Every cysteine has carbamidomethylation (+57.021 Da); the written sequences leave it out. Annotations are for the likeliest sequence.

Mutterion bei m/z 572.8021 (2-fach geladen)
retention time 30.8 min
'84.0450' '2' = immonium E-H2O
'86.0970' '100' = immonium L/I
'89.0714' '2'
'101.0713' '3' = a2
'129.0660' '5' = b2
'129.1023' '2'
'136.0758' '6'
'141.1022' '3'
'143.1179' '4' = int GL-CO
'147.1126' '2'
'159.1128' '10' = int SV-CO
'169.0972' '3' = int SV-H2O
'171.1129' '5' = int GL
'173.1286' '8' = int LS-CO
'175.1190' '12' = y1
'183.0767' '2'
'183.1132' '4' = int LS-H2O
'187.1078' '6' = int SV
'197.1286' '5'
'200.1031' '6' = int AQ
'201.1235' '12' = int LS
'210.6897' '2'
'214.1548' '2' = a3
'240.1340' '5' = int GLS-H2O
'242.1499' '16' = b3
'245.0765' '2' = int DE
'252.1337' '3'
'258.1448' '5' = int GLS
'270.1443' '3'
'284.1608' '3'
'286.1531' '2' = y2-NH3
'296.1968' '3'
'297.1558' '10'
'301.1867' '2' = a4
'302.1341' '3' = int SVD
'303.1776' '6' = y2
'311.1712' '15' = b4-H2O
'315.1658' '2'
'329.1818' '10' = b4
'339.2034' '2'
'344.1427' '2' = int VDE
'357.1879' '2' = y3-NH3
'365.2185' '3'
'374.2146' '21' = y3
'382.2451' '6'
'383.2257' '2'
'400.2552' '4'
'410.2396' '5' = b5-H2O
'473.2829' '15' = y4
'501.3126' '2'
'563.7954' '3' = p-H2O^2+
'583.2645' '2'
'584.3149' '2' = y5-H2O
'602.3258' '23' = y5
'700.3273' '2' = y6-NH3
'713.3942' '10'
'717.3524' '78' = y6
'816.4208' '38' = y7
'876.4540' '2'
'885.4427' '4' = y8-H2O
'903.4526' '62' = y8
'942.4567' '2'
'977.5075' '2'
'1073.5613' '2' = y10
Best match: AGLSVDEVAQR
Certainty: 99%
Modified residues: none
Calculated mass: 1143.5884 Da
Explained intensity: 86%
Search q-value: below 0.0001
Taxon: Cupriavidus necator
Observed mass: 1143.590 Da
Residues the ladder does not order: none

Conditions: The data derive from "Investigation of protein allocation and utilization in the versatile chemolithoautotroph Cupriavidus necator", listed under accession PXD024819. Material from Cupriavidus necator H16 was analysed. Experimental condition: strain: H16 (DSM 428); genome: GCA_000009285.2; material: whole cells; setting: chemostat steady state; medium: minimal medium, ammonium limitation (fructose carbon source); dilution rate: 0.25 per hour. Protease used: trypsin. Precursors were fragmented using HCD; instrument: Q Exactive HF.